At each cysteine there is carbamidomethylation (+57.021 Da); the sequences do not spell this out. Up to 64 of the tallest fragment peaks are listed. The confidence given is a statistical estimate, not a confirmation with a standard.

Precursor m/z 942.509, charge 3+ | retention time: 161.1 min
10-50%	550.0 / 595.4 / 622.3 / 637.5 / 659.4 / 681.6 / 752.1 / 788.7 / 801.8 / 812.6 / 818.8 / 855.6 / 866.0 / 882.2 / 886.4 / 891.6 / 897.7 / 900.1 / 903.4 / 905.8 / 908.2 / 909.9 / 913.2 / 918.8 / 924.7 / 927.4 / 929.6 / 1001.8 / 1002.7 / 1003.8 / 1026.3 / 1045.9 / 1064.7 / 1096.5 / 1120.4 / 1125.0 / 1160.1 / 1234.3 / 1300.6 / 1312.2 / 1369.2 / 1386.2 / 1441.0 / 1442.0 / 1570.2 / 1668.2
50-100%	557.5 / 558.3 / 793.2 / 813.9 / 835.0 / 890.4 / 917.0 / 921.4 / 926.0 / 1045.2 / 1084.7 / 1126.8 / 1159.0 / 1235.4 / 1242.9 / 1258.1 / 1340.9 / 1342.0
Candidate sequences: {"M[Oxidation]GGNT[Dehydrated]VTVQNLEVVQVDTENKVILVK": "unlikely, 20%", "M[Oxidation]GGNTVT[Dehydrated]VQNLEVVQVDTENKVILVK": "unlikely, 15%"}
Localization is not certain.
Observed mass: 2824.505 Da
Fragment assignments (top candidate):
1258.1 → y11
1159.0 → y10
1242.9 → b12
813.9 → y7
659.4 → b7
1160.1 → y10 M+1
1668.2 → b16
1441.0 → b14
1234.3 → b23++
1386.2 → y12

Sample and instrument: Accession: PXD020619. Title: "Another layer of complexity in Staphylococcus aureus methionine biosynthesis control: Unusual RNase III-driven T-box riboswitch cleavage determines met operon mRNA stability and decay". organism=Staphylococcus aureus subsp. aureus str. Newman. Recorded for this sample: strain: Newman; material: cells; medium: chemically defined medium without methionine; treatment: methionine addition after methionine deprivation; dose: 10 mM methionine; time: 60 min after methionine addition; method: Orbitrap Elite, label-free. Proteins were subjected to digestion with trypsin. Ion dissociation was performed by CID. The fragment scans are low resolution (about ±0.5 m/z).